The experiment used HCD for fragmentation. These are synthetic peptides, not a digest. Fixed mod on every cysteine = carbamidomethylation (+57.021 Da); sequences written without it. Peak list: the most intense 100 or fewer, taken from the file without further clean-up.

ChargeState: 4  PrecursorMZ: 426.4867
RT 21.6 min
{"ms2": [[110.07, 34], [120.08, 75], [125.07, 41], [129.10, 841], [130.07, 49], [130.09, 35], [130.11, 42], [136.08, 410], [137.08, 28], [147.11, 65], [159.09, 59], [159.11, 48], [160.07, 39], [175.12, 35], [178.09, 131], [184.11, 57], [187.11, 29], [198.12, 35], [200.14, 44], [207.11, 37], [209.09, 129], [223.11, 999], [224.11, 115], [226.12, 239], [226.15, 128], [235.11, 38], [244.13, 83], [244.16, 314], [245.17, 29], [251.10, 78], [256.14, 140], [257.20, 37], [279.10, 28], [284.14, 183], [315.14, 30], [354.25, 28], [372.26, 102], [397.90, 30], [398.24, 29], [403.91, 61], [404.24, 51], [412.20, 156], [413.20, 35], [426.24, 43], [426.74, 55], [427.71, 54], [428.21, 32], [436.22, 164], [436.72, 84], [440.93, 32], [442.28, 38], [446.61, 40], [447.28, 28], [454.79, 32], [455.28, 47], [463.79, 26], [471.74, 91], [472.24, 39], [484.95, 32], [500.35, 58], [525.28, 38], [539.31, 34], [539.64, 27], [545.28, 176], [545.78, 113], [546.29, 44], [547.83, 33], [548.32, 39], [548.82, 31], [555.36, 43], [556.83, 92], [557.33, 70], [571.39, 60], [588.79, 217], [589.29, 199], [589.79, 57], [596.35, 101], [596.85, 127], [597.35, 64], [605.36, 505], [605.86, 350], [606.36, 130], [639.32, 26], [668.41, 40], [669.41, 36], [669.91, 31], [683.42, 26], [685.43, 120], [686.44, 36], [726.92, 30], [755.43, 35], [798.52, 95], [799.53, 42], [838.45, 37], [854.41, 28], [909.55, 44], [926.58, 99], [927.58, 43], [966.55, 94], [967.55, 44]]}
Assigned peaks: 129.10 = y1-H2O, 130.09 = y1-NH3, 130.11 = y1-H2O M+1, 136.08 = immonium Y, 137.08 = immonium Y M+1, 147.11 = y1, 159.09 = immonium W, 200.14 = internal AK, 223.11 = a2, 224.11 = a2 M+1, 226.15 = y2-H2O, 244.13 = internal DK, 244.16 = y2, 245.17 = y2 M+1, 251.10 = b2, 256.14 = internal PW-CO, 257.20 = internal KK, 279.10 = internal YD, 284.14 = internal PW, 315.14 = internal WQ, 354.25 = y3-H2O, 372.26 = y3, 403.91 = y10³⁺, 404.24 = y10³⁺ M+1, 412.20 = internal PWQ, 413.20 = internal PWQ M+1, 442.28 = internal NAKK, 446.61 = y11³⁺, 455.28 = y8-NH3²⁺, 463.79 = y8²⁺, 484.95 = y12³⁺, 500.35 = y4, 525.28 = internal PWQL, 548.32 = y9-NH3²⁺, 548.82 = y9-NH3²⁺ M+1, 556.83 = y9²⁺, 557.33 = y9²⁺ M+1, 571.39 = y5, 596.85 = y10-NH3²⁺, 597.35 = y10-NH3²⁺ M+1, 605.36 = y10²⁺, 605.86 = y10²⁺ M+1, 606.36 = y10²⁺ M+2, 668.41 = y6-NH3, 669.41 = y6-NH3 M+1, 685.43 = y6, 686.44 = y6 M+1, 726.92 = y12²⁺, 798.52 = y7, 799.53 = y7 M+1, 909.55 = y8-NH3, 926.58 = y8, 927.58 = y8 M+1
Leading candidate: SYDKPWQLNAKKPK, near certain, 99%
Elemental formula: C79H123N21O21 | Intensity explained: 68% | Cleavages seen: 12 of 13 | Precursor neutral mass: 1701.918 Da